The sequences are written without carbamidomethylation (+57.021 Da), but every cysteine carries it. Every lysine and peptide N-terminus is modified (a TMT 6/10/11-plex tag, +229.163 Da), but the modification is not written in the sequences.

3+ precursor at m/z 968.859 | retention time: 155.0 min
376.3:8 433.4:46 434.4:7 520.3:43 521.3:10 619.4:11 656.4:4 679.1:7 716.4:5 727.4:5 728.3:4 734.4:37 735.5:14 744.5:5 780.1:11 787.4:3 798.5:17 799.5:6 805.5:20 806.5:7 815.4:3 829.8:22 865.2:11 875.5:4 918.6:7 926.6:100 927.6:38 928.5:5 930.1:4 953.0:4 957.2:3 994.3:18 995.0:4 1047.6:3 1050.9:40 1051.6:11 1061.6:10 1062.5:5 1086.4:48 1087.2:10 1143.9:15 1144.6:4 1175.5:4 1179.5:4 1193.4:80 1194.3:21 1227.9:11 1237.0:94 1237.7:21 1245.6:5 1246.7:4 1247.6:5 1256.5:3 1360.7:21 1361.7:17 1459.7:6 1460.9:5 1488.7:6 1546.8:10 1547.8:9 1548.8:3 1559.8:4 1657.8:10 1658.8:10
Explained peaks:
376.3 → y1
433.4 → y2
434.4 → y2 13C
520.3 → y3
521.3 → y3 13C
619.4 → y4
656.4 → b4
716.4 → y5-H2O
727.4 → b5
734.4 → y5
735.5 → y5 13C
744.5 → b12²⁺
780.1 → b13²⁺
787.4 → y6-H2O
798.5 → b6
799.5 → b6 13C
805.5 → y6
806.5 → y6 13C
829.8 → b14²⁺
865.2 → b15²⁺
918.6 → y7
926.6 → b7
927.6 → b7 13C
994.3 → b17²⁺
1047.6 → y8
1050.9 → b18²⁺
1086.4 → b19²⁺
1143.9 → b20²⁺
1193.4 → b21²⁺
1227.9 → b22-H2O²⁺
1237.0 → b22²⁺
1247.6 → y10
1657.8 → b14
1658.8 → b14 13C
Putative peptide: SPELAAQPSTYLAVAEELADVSGK, probability 99%
Elemental formula: C123[13C]8H212N28[15N]2O43; Theoretical neutral mass: 2903.5534 Da; Matched intensity: 78%; Protein: Retinol dehydrogenase 13 (RDH13, Q8NBN7); Residues: 263-286; Observed mass: 2903.555 Da; Order not shown by the fragments: S1-L4, P8-L12

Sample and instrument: Sample origin: Homo sapiens. Sample details: fraction: 5. Peptides were generated by digestion with trypsin. Note that the data were acquired on Orbitrap Fusion Lumos with CID fragmentation. Fragment tolerance: 0.5 m/z.